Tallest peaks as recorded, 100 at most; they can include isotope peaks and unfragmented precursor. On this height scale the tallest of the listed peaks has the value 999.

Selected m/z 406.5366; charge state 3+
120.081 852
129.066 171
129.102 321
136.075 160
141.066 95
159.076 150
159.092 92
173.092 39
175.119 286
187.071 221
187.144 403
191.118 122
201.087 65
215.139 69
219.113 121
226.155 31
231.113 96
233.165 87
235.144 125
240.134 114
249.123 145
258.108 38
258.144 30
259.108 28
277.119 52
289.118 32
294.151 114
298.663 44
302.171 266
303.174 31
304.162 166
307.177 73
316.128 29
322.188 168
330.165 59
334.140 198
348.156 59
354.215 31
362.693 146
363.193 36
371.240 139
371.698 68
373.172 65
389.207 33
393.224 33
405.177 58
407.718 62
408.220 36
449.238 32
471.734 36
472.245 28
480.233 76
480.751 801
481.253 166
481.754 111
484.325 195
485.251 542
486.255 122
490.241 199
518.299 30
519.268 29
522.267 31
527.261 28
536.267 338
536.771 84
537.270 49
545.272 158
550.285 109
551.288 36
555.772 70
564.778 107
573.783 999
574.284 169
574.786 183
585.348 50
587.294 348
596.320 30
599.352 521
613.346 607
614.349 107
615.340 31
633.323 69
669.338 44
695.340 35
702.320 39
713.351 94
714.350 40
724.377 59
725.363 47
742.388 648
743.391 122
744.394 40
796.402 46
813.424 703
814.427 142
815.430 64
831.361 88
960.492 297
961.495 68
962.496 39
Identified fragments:
175.12: y1 +R
322.19: y2 +F
485.25: y3 +Y
613.35: y4 +K
307.18: y4^2+
742.39: y5 +E
371.70: y5^2+
813.42: y6 +A
960.49: y7 +F
480.75: y7^2+
545.27: y8^2+ +E
573.78: y9^2+ +G
129.07: b2 +AG
258.11: b3 +E
596.32: y4-NH3
298.66: y4-NH3^2+
724.38: y5-H2O
725.36: y5-NH3
362.69: y5-H2O^2+
796.40: y6-NH3
536.27: y8-H2O^2+
564.78: y9-H2O^2+
159.08: internal GE-CO
173.09: internal AE-CO
187.07: internal GE
191.12: internal FA-CO
201.09: internal AE
219.11: internal FA
240.13: internal EK-H2O
249.12: internal EF-CO
258.14: internal EK
259.11: internal EF-H2O
277.12: internal EF
316.13: internal GEF-H2O
334.14: internal GEF
348.16: internal EFA
405.18: internal GEFA
120.08: immonium F
136.08: immonium Y
363.19: y5-H2O^2+ isotope
481.25: y7^2+ isotope
481.75: y7^2+ 2nd isotope
486.26: y3 isotope
536.77: y8-H2O^2+ isotope
537.27: y8-H2O^2+ 2nd isotope
574.28: y9^2+ isotope
574.79: y9^2+ 2nd isotope
614.35: y4 isotope
743.39: y5 isotope
744.39: y5 2nd isotope
814.43: y6 isotope
815.43: y6 2nd isotope
961.50: y7 isotope
962.50: y7 2nd isotope
Sequences that fit:
- AGEFAEKYFR	confident, 99%
Mods: none; Formula: C57H80N14O16; Precursor error: +0.2 ppm; Bonds covered: 9 of 9; Neutral mass: 1216.588 Da
Probably mixed in: FLKEDPWER (3+, m/z 407.21): y2 304.16, y3 490.24, b4 518.30, y4 587.29, b5 633.32, y5 702.32, y6 831.36

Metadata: Sample details: material: cell lysate; treatment: vehicle (DMSO); time: 4 h. Digested with trypsin. The data come from Orbitrap Fusion.